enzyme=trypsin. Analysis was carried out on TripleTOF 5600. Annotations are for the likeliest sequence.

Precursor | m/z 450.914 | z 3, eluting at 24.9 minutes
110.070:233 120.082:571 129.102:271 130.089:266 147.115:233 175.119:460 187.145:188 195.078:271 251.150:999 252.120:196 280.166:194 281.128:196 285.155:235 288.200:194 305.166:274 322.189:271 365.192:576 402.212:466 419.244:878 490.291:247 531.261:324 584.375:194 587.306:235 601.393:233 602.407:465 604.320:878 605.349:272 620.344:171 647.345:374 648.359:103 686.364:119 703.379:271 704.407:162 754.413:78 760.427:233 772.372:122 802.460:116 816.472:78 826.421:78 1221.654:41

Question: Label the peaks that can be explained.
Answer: b2 = 251.150 | y3 = 419.244 | y5 = 604.320 | b3 = 365.192 | immonium F = 120.082 | y3-NH3 = 402.212 | y1 = 175.119 | b5-H2O = 531.261 | y2-NH3 = 305.166 | y2 = 322.189 | y6 = 703.379 | internal VNA = 285.155 | immonium H = 110.070 | y6-NH3 = 686.364 | y7 = 802.460 | b6 = 648.359

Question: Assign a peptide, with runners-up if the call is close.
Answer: LHNPSVVNAPFR
Confidence: 0.99
Alternative assignments: none found

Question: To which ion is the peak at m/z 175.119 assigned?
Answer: The peak at m/z 175.119 is assigned to y1, which represents the last residue (R), charge 1+.

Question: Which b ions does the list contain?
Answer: b2, b3 and b6.

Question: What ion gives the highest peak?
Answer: m/z 251.150 is b2: the first 2 residues (LH), charge 1+.

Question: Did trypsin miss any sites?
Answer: Missed sites: 0.